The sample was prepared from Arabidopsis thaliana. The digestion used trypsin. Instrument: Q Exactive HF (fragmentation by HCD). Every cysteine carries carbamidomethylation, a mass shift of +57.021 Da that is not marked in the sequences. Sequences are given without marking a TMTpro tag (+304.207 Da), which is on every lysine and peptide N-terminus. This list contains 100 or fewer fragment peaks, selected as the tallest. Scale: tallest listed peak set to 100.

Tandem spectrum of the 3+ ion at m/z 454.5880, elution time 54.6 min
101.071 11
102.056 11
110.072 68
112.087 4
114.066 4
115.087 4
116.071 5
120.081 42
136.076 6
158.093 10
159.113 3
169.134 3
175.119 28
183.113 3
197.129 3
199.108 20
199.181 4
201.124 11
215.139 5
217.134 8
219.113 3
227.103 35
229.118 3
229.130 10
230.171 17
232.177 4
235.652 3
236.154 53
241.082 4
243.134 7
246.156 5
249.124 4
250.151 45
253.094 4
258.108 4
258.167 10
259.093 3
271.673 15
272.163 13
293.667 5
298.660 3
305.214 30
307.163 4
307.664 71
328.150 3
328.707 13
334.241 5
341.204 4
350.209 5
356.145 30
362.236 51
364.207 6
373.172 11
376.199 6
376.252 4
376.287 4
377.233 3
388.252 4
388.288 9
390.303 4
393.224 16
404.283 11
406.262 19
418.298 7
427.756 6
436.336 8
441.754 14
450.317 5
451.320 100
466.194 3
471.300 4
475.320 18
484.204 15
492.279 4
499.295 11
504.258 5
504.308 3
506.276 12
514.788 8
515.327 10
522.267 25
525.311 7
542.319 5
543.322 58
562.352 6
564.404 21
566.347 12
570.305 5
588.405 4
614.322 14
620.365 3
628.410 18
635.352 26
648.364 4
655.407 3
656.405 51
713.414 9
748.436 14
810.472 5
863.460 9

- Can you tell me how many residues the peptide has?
  The peptide has 9 residues.

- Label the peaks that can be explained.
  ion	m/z
y1 +R	175.12
y2 +A	246.16
y3 +F	393.22
y4 +E	522.27
y5 +L	635.35
y6 +L	748.44
y7 +D	863.46
b1 +G	362.24
b2 +H	499.30
b2(2+)	250.15
b3 +D	614.32
b3(2+)	307.66
b4(2+) +L	364.21
y1-NH3	158.09
y2-NH3	229.13
y3-NH3	376.20
y4-H2O	504.26
b3-H2O(2+)	298.66
a1	334.24
a2	471.30
E immonium	102.06
H immonium	110.07
R-NH3 immonium	112.09
F immonium	120.08
intact tag	305.21

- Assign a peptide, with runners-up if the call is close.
  GHDLLEFAR
Estimated confidence: confident, 99%

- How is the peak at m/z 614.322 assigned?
  mz=614.322; ion=b3; description=the first 3 residues (GHD), charge 1+

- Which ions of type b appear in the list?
  b1, b2, b3 and b4.

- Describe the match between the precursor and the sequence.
  That is an error of -0.2 ppm, since the calculated m/z is 454.5881.

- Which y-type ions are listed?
  y1, y2, y3, y4, y5, y6 and y7.